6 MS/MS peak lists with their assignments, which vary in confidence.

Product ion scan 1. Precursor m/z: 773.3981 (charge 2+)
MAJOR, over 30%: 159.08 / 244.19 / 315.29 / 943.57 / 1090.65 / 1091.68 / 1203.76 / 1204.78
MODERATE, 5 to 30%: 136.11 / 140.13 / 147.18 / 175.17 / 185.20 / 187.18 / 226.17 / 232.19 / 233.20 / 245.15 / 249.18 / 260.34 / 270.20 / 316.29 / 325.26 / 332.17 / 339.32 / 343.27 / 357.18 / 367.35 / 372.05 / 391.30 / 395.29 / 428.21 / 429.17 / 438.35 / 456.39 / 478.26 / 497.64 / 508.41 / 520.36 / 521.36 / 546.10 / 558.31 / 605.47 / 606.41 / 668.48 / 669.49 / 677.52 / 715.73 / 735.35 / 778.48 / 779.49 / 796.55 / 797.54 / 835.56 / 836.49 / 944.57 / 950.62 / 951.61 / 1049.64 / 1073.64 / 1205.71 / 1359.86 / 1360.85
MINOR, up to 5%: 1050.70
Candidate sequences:
#1 SVGVIFFQC(+57.02)LYGR (secure)
Peaks accounted for: imm(Y) 136.11 | a2 159.08 | y1 175.17 | b2 187.18 | b3-H2O 226.17 | y2 232.19 | b3 244.19 | a4 315.29 | b4-H2O 325.26 | b4 343.27 | y3 395.29 | b5-H2O 438.35 | b5 456.39 | y4 508.41 | y8++ 546.10 | y5 668.48 | y5 M+1 669.49 | y6-H2O 778.48 | y6-NH3 779.49 | y6 796.55 | y6 M+1 797.54 | y7 943.57 | y7 M+1 944.57 | y8-NH3 1073.64 | y8 1090.65 | y8 M+1 1091.68 | y9 1203.76 | y9 M+1 1204.78 | y11 1359.86 | y11 M+1 1360.85

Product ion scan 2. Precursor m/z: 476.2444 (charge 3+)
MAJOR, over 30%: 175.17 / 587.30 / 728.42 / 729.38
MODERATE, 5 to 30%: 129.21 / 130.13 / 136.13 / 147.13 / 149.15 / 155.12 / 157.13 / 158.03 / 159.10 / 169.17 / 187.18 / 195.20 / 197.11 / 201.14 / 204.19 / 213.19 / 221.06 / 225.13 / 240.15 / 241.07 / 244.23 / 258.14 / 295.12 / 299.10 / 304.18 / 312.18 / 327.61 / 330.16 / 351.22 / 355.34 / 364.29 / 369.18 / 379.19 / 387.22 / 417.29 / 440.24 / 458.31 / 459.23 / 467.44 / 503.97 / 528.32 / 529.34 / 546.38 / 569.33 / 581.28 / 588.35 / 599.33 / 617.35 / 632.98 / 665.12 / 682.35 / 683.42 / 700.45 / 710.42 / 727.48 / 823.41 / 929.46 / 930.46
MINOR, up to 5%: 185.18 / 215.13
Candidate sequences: no peptide assigned

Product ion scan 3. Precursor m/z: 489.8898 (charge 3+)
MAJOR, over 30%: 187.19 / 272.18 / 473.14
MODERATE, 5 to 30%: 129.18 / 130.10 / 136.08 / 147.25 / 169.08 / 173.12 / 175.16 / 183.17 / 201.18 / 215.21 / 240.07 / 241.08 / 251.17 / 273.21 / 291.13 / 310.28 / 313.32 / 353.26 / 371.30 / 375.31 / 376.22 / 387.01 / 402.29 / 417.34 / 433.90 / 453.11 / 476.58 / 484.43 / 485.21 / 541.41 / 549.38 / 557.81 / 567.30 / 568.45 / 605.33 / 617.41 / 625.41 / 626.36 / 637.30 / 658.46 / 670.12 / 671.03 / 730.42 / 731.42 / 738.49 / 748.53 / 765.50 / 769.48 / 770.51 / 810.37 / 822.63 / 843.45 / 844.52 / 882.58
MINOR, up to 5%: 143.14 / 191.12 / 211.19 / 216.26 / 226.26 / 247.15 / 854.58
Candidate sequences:
#1 EGAM(+15.99)D(-18.01)ELHSLDPR (outside chance)
#2 EGAM(+15.99)DELHSLD(-18.01)PR (outside chance)
#3 EGAM(+15.99)DE(-18.01)LHSLDPR (outside chance)
#4 EGAMD(-18.01)ELH(+15.99)SLDPR (outside chance)
Peaks accounted for (top candidate): b2-H2O 169.08 | y1 175.16 | b2 187.19 | b3-H2O 240.07 | y2 272.18 | b10++ 541.41 | y12++ 670.12

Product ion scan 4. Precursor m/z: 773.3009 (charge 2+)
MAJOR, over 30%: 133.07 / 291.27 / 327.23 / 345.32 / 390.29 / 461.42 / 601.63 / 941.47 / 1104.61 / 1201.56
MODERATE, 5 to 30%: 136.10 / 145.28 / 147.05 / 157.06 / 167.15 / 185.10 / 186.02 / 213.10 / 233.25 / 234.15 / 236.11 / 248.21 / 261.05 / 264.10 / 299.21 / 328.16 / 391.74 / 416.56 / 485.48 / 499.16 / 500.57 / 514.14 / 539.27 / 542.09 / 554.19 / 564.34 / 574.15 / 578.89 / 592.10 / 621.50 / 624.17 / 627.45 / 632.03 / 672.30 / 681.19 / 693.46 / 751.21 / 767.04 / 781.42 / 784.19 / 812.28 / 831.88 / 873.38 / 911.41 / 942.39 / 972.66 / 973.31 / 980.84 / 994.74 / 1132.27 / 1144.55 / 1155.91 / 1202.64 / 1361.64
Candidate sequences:
#1 PSC(+57.02)PYC(+57.02)C(+57.02)C(+57.02)AVGSK (secure)
Peaks accounted for: imm(Y) 136.10 | b2-H2O 167.15 | b2 185.10 | y3 291.27 | b3-H2O 327.23 | b3 345.32 | y4 390.29 | y5 461.42 | y10++ 601.63 | y6 621.50 | y7 781.42 | y8 941.47 | y8 M+1 942.39 | y9 1104.61 | y10 1201.56 | y10 M+1 1202.64 | y11 1361.64

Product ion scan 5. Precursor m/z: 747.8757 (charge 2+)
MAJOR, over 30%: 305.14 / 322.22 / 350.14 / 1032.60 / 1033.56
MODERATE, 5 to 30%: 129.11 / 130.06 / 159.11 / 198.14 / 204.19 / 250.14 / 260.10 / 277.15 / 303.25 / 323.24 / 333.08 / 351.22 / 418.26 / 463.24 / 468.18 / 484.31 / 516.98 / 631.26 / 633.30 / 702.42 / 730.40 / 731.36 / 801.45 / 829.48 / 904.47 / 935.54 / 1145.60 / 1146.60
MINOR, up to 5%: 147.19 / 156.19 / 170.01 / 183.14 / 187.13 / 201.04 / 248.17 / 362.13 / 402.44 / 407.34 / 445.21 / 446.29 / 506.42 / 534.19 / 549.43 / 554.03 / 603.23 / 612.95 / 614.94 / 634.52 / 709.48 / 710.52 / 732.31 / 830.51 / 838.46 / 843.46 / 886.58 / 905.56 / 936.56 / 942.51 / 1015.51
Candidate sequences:
#1 WYLPPEC(+57.02)FVVGK (secure)
Peaks accounted for: y1-H2O 129.11 | y1-NH3 130.06 | y1 147.19 | y2-NH3 187.13 | y2 204.19 | y3 303.25 | a2 322.22 | b2 350.14 | b2 M+1 351.22 | y4 402.44 | b3-H2O 445.21 | b3 463.24 | y9++ 516.98 | y5 549.43 | y6 709.48 | y7 838.46 | y8 935.54 | y8 M+1 936.56 | y9-NH3 1015.51 | y9 1032.60 | y9 M+1 1033.56 | y10 1145.60 | y10 M+1 1146.60

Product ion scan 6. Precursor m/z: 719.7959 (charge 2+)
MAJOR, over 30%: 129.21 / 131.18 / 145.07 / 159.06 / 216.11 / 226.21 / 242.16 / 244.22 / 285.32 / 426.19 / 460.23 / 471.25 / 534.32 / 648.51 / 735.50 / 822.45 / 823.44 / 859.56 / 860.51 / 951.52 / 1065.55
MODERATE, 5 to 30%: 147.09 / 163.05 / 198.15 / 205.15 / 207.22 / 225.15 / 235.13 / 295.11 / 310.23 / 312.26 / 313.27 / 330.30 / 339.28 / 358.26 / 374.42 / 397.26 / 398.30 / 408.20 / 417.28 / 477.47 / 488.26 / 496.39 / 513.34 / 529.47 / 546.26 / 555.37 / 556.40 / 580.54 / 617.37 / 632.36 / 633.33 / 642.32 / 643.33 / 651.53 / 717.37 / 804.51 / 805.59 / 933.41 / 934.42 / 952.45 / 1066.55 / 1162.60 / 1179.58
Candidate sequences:
#1 ASTNNESSNHSFGS (secure)
Peaks accounted for: a2 131.18 | b2 159.06 | y2 163.05 | b3-H2O 242.16 | y3 310.23 | b4 374.42 | y4 397.26 | b5-NH3 471.25 | b5 488.26 | y5 534.32 | b6 617.37 | y6 648.51 | y7-H2O 717.37 | y7 735.50 | y8 822.45 | y8 M+1 823.44 | y9 951.52 | y9 M+1 952.45 | y10 1065.55 | y10 M+1 1066.55 | y11 1179.58

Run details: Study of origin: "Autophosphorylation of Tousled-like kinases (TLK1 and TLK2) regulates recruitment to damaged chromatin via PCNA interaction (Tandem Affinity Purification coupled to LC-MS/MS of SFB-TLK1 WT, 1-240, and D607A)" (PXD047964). Organism: Homo sapiens. Digestion was done with trypsin. Acquisition instrument: Orbitrap Fusion Lumos. Low-resolution MS/MS; allow 0.5 m/z on fragment masses.